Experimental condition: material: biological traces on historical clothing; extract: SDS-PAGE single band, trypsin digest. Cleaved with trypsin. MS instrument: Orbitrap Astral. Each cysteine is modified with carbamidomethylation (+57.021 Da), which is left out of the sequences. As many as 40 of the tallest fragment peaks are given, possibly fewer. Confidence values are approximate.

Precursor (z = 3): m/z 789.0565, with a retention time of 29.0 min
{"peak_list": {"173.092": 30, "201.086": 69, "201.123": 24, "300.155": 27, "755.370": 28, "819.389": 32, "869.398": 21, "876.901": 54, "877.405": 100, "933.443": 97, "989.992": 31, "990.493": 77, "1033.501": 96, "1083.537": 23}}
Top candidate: AEVSLIDETDAAERESEVFVR
Probability: 90%
Competing matches: none found
Modifications: none
Molecular formula: C100H161N27O39
Bond coverage: 6 of 20
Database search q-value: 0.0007
Precursor neutral mass: 2364.148 Da
Order not shown by the fragments: A1-E2, E8-R21
Matched peaks: a(2) 173.092, b(2) 201.086, SL internal 201.123, b(3) 300.155, y(14)^2 819.389, y(15)^2 876.901, y(15)^2 isotope 877.405, y(16)^2 933.443, y(17)^2 989.992, y(18)^2 1033.501